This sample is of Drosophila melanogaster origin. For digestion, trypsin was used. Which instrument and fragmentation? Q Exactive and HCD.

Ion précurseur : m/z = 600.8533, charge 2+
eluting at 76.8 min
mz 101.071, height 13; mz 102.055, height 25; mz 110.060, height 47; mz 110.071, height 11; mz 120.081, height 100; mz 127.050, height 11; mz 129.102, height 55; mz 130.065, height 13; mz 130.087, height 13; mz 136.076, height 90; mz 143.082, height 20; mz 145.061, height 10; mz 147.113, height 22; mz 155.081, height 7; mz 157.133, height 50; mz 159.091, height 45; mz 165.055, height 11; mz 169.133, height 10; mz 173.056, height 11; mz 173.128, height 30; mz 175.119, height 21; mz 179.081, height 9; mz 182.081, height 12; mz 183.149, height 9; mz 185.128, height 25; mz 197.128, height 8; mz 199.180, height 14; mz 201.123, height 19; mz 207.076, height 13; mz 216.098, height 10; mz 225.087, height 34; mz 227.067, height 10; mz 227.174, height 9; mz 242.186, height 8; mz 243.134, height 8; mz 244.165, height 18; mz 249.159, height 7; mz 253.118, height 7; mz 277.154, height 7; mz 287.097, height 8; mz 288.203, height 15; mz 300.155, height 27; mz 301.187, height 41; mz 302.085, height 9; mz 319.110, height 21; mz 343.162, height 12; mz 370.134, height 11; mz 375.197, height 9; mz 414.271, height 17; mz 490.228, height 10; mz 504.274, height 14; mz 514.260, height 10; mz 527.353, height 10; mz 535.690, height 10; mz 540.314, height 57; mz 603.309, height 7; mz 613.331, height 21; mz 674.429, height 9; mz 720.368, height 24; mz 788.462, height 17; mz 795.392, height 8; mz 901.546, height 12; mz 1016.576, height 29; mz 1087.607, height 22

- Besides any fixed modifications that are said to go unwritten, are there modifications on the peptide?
  No.

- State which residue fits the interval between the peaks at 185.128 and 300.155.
  Difference 115.027, in line with aspartate (D) (residue mass 115.027).

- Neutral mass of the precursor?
  1199.692 Da [(m/z − 1.00728) × 2].

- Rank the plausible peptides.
  IADLNFLIGPK
Estimated confidence: secure, 99%

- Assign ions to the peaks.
  y1 147.113, y2 244.165, y3 301.187, y4 414.271, y5 527.353, y6 674.429, y7 788.462, y8 901.546, y9 1016.576, y10 1087.607, b2 185.128, b3 300.155, y1-H2O 129.102, y1-NH3 130.087, a2 157.133, int. DLN 343.162, int. DLNF 490.228, immonium F 120.081

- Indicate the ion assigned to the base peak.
  Ion: immonium F. m/z: 120.081. Corresponds to the immonium ion of phenylalanine.

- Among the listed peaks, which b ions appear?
  b2 and b3.

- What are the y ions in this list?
  y1, y2, y3, y4, y5, y6, y7, y8, y9 and y10.

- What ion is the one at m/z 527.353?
  mz=527.353; ion=y5; description=the last 5 residues (LIGPK), charge 1+